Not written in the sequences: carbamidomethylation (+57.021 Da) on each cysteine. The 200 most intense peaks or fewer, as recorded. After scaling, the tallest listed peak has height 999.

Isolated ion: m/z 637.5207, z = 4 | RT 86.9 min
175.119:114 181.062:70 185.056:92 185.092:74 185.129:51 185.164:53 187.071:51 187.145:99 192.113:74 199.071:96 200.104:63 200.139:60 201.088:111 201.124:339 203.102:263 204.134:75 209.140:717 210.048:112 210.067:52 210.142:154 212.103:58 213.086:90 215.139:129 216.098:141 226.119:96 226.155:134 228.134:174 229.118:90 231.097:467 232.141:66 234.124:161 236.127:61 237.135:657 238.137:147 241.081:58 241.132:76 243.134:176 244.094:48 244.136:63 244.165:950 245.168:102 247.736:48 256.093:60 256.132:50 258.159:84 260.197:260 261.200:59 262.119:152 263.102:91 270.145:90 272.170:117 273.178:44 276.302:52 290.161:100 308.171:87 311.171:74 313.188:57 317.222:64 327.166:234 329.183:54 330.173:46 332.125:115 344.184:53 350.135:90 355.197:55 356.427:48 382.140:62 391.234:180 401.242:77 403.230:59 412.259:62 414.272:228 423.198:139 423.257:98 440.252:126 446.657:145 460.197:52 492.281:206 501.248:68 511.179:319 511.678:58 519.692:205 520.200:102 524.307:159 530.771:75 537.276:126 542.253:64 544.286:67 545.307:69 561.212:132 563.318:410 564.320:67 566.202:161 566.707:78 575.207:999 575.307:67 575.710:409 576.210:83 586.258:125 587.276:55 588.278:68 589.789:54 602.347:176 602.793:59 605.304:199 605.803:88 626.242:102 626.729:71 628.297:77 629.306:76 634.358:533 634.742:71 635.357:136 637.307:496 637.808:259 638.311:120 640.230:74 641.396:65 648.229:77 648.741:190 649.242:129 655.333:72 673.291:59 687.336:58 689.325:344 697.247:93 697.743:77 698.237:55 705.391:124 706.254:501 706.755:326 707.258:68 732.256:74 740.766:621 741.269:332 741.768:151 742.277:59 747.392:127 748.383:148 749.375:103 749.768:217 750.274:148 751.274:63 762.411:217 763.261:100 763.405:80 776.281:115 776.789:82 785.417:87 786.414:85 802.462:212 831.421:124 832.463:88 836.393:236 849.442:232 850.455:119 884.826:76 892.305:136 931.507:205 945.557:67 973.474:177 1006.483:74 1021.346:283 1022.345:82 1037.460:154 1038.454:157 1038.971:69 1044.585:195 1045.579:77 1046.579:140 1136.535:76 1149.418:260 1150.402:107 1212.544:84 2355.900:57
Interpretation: [Acetyl]-SEDHHDEEQFDSAESGAAATFPK
P(correct): 99%
PTMs: acetylation on the N-terminus | Chemical formula: C107H151N29O44 | Theoretical neutral mass: 2546.0470 Da | Precursor mass error: +2.6 ppm | Cleavages seen: 16 of 22 | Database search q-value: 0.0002 | Precursor neutral mass: 2546.054 Da
Peak identities: 244.165 -> y2, 391.234 -> y3, 492.281 -> y4, 563.318 -> y5, 634.358 -> y6, 705.391 -> y7, 762.411 -> y8, 849.442 -> y9, 511.179 -> b4, 256.093 -> b4++, 763.261 -> b6, 382.140 -> b6++, 892.305 -> b7, 446.657 -> b7++, 1021.346 -> b8, 575.207 -> b9++, 648.741 -> b10++, 706.254 -> b11++, 749.768 -> b12++, 226.155 -> y2-H2O, 545.307 -> y5-H2O, 241.081 -> b2-H2O, 566.202 -> b9-H2O++, 640.230 -> b10-NH3++, 697.247 -> b11-H2O++, 740.766 -> b12-H2O++, 776.281 -> b13-H2O++, 231.097 -> a2, 200.104 -> GAA internal, 201.088 -> AE internal, 216.098 -> SGA internal, 263.102 -> FD internal, 332.125 -> FDS-H2O internal, 350.135 -> FDS internal, 520.200 -> EQFD internal, 245.168 -> y2 iso1, 564.320 -> y5 iso1, 566.707 -> b9-H2O++ iso1, 575.710 -> b9++ iso1, 576.210 -> b9++ iso2, 635.357 -> y6 iso1, 649.242 -> b10++ iso1, 697.743 -> b11-H2O++ iso1, 706.755 -> b11++ iso1, 707.258 -> b11++ iso2, 741.269 -> b12-H2O++ iso1, 741.768 -> b12-H2O++ iso2, 750.274 -> b12++ iso1, 776.789 -> b13-H2O++ iso1, 1022.345 -> b8 iso1
Looks chimeric with: TEIESISTPGLK [z=2] - 260.197 -> y2, 414.272 -> y4, 602.347 -> y6, 802.462 -> y8, 931.507 -> y9, 1044.585 -> y10

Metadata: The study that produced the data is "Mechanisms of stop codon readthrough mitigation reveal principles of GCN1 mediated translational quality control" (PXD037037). Species listed for the study: Caenorhabditis elegans and Homo sapiens. The digestion used trypsin. Setup: Q Exactive HF, HCD.